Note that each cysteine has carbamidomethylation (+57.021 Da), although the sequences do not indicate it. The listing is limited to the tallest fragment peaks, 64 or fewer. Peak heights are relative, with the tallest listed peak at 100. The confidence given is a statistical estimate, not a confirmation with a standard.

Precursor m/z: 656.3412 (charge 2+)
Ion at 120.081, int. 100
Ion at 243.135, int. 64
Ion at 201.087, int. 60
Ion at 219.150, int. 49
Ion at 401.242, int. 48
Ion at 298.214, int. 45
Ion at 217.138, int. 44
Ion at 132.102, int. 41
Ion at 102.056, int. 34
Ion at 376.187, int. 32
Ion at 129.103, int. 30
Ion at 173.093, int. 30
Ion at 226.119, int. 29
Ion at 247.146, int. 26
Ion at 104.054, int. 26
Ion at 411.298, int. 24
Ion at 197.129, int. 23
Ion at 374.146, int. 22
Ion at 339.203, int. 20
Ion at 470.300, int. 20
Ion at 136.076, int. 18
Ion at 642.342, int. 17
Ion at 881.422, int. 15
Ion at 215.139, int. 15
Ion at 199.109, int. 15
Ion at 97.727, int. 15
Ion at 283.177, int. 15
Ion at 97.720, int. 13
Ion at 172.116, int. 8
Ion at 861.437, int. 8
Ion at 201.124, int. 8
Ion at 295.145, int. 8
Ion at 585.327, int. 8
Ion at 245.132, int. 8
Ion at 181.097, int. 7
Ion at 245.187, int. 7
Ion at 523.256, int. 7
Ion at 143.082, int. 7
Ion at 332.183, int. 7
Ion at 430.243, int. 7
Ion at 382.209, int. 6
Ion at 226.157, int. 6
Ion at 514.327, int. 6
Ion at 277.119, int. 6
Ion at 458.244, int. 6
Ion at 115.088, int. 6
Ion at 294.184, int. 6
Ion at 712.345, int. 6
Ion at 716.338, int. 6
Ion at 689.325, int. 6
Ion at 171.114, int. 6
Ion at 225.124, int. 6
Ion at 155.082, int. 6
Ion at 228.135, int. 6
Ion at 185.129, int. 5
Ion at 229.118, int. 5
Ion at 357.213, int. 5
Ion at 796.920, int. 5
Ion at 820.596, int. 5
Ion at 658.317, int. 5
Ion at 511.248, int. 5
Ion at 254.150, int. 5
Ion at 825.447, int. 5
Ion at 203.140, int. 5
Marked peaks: {"y1 +L": 132.102, "y3 +AE": 332.183, "y6 +PGV": 585.327, "y7 +G": 642.342, "b2 +FV": 247.146, "b3 +E": 376.187, "b4 +F": 523.256, "b8": 881.422, "y2-H2O": 243.135, "a2": 219.150, "internal GVA": 228.135, "internal PGV": 254.150, "immonium E": 102.056, "immonium F": 120.081}
Possible identities:
  FVEFFGPGVAEL (0.99)
Precursor error: +10.0 ppm
Backbone bonds with an ion: 8 of 11
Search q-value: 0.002
Protein: Cytoplasmic aconitate hydratase (NEMVEDRAFT_v1g93721, A7RU37)
Observed mass: 1310.668 Da

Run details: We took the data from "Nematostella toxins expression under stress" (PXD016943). The sample was sourced from Nematostella vectensis. Sample conditions: material: whole polyps (3 females pooled); strain: North Carolina population; treatment: control (20 °C, normal conditions). The proteins underwent trypsin digestion. Spectra were acquired by HCD fragmentation; the instrument was Q Exactive.